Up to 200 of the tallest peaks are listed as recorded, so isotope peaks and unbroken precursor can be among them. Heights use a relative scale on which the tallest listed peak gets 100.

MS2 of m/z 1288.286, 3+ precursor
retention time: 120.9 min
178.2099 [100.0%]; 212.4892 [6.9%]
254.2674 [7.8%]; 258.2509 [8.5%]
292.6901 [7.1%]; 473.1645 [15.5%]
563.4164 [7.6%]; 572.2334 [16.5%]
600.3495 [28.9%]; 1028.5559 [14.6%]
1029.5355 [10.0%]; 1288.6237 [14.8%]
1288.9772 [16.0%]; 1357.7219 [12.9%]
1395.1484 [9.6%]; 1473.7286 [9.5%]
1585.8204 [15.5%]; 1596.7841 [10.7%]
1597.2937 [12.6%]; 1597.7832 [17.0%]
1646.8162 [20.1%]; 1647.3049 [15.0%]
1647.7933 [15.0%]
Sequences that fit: {"DNENVVNEYSSDLEKHQLYIDETVNSNIPTNLR": 0.60}
Precursor neutral mass: 3861.836 Da
Interpreted peaks: b4 473.1645, b5 572.2334, y5 600.3495, y9 1028.5559, y12 1357.7219, y14 1585.8204, y27++ 1596.7841, y27++ iso1 1597.2937, y27++ iso2 1597.7832

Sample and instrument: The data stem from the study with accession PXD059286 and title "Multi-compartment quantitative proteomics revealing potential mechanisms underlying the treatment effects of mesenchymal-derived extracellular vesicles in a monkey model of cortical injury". This one is from Macaca mulatta. Recorded for this sample: material: depleted plasma; health: cortical injury of primary motor cortex; time: 14 days after injury (before second infusion). Protease used: trypsin. Fragment spectra were generated by HCD and measured on Orbitrap Fusion Lumos.